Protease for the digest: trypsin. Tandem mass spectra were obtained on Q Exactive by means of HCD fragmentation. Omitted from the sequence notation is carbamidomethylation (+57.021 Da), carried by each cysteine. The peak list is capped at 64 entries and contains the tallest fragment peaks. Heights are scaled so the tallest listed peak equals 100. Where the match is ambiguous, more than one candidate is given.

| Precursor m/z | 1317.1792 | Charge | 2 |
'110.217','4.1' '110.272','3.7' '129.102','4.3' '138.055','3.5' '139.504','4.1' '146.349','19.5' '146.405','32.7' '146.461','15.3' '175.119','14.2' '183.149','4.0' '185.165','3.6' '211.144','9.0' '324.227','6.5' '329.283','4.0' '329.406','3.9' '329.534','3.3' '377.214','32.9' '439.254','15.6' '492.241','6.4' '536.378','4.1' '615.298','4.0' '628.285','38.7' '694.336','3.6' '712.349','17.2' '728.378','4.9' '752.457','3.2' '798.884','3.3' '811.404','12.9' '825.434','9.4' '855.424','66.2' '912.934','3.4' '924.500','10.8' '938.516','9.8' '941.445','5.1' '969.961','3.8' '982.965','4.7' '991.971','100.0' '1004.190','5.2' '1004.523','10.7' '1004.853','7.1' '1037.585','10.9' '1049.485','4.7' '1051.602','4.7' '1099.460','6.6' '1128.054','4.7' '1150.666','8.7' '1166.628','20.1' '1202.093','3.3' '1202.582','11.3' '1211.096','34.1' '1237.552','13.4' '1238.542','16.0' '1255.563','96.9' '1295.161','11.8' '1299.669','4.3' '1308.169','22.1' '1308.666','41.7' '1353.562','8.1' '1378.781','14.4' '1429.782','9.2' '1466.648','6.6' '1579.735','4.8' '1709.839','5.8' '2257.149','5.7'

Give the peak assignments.
175.119: y1
377.214: y3
492.241: y4
811.404: y6
1255.563: y11
798.884: y14++
1709.839: y15
855.424: y15++
912.934: y16++
941.445: y17++
991.971: y18++
1049.485: y19++
1211.096: y22++
536.378: b5
752.457: b7
924.500: b9
1037.585: b10
1150.666: b11
1378.781: b13
1237.552: y11-H2O
1238.542: y11-NH3
1353.562: y12-NH3
1466.648: y13-NH3
1579.735: y14-NH3
982.965: y18-H2O++
1202.093: y22-H2O++
1202.582: y22-NH3++
185.165: a2
1308.169: p-H2O++
1308.666: p-NH3++
183.149: internal PL-CO
211.144: internal PL
324.227: internal PLL
439.254: internal PLLD

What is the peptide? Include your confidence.
LVPLLDTGDIIIDGGNSEYRDTTR
P(correct): 99%
Close rivals: none